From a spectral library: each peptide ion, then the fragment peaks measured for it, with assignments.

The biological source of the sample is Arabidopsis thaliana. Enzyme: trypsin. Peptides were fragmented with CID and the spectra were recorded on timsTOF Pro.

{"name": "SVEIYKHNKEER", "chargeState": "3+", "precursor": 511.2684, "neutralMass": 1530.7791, "mzs": [292.174, 293.185, 312.657, 338.176, 348.169, 362.179, 364.175, 388.191, 406.709, 408.668, 416.132, 433.210, 443.576, 449.910, 463.749, 469.219, 470.758, 473.224, 476.593, 493.254, 502.732, 505.593, 506.265, 549.293, 552.288, 561.323, 562.250, 564.762, 565.472, 576.780, 578.284, 600.335, 608.679, 608.833, 608.868, 634.315, 635.339, 635.355, 646.264, 653.376, 658.338, 659.397, 664.843, 665.360, 665.851, 671.410, 673.355, 673.869, 674.897, 685.785, 688.359, 690.841, 713.382, 727.884, 738.433, 748.324, 753.370, 812.422, 822.394, 916.411, 940.526, 1042.555, 1104.572, 1346.700], "intensities": [149, 115, 173, 206, 89, 160, 87, 149, 417, 175, 195, 364, 133, 195, 155, 155, 293, 175, 202, 233, 158, 273, 255, 84, 677, 120, 211, 158, 87, 73, 107, 224, 91, 573, 135, 107, 127, 109, 95, 133, 206, 93, 120, 431, 180, 75, 597, 338, 144, 89, 146, 146, 118, 138, 171, 102, 162, 593, 89, 100, 95, 133, 155, 999], "label": ["", "", "", "y5++", "", "", "", "", "y6++", "", "", "y3+", "", "", "", "", "y7++", "", "", "", "", "prec-NH3+++", "", "", "y8++", "", "", "", "", "", "", "", "", "y9++", "", "", "", "", "", "", "", "", "y10-NH3++", "", "", "", "y10++", "", "", "", "", "", "", "", "", "", "", "", "", "", "", "", "", ""]}
Estimated probability: 99%

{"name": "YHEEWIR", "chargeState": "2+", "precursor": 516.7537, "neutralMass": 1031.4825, "mzs": [239.115, 240.113, 271.177, 273.135, 273.143, 275.643, 284.107, 301.135, 324.159, 360.135, 379.144, 396.164, 417.209, 424.721, 435.787, 445.180, 445.278, 446.171, 474.293, 476.298, 490.734, 495.218, 495.260, 499.254, 499.739, 503.324, 507.811, 508.789, 512.260, 536.325, 556.325, 558.263, 559.218, 560.351, 572.320, 585.327, 593.328, 603.313, 603.336, 603.414, 604.355, 608.346, 613.318, 640.412, 645.272, 699.354, 708.320, 714.343, 714.384, 731.451, 732.380, 732.442, 735.367, 745.307, 758.485, 776.480, 800.417, 817.506, 869.442, 903.545, 904.506, 968.602, 1014.477, 1032.505], "intensities": [33, 26, 46, 39, 28, 35, 110, 181, 30, 27, 26, 49, 35, 54, 31, 55, 30, 30, 245, 92, 43, 29, 29, 28, 45, 36, 75, 33, 27, 29, 45, 26, 54, 64, 27, 42, 36, 115, 448, 33, 30, 31, 27, 28, 31, 32, 28, 52, 91, 33, 960, 30, 27, 38, 56, 40, 51, 36, 999, 48, 30, 92, 118, 327], "label": ["", "", "", "", "", "", "", "b2+", "", "", "", "", "", "", "", "internal EEW", "", "", "y3+", "", "", "", "", "", "", "", "", "", "", "", "", "internal EEWI", "", "", "", "y4-H2O+", "", "", "y4+", "", "", "", "", "", "", "", "", "", "", "", "y5+", "", "", "b5+", "", "", "", "", "y6+", "", "", "", "", "prec+"]}
Estimated probability: 90%

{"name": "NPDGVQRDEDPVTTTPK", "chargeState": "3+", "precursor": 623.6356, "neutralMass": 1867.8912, "mzs": [341.706, 350.708, 372.218, 372.245, 421.670, 439.213, 445.201, 446.258, 448.269, 474.586, 478.054, 493.942, 498.217, 500.281, 503.206, 507.229, 511.743, 525.713, 546.732, 547.300, 547.320, 555.237, 556.612, 557.610, 558.958, 560.747, 574.241, 574.260, 575.758, 585.968, 588.951, 589.310, 595.250, 597.640, 597.951, 604.262, 611.969, 612.319, 617.638, 617.963, 629.828, 630.822, 644.794, 672.345, 686.064, 743.385, 743.441, 743.476, 744.469, 768.394, 771.905, 772.438, 773.905, 811.898, 829.416, 858.494, 1050.425, 1051.456, 1287.551, 1386.704, 1754.883, 1834.866, 1850.908, 1868.918], "intensities": [35, 50, 48, 33, 50, 31, 38, 30, 47, 49, 38, 32, 37, 74, 45, 99, 30, 58, 49, 36, 302, 34, 30, 46, 34, 31, 30, 31, 35, 294, 41, 49, 33, 39, 32, 41, 41, 30, 98, 57, 45, 52, 40, 36, 31, 38, 235, 32, 32, 35, 130, 36, 33, 41, 167, 39, 60, 38, 104, 265, 639, 999, 306, 583], "label": ["", "", "y7++", "", "", "", "", "y4+", "", "", "", "", "", "internal PVTTT", "", "", "", "", "", "", "y5+", "b10-NH3++", "", "", "", "", "", "", "", "", "", "", "", "", "", "", "", "", "prec-H2O+++", "prec-NH3+++", "y11++", "", "", "", "", "y13++", "y7+", "", "", "", "y14++", "", "", "", "y15++", "", "", "", "", "y12+", "y16+", "", "", "prec+"]}
Estimated probability: 99%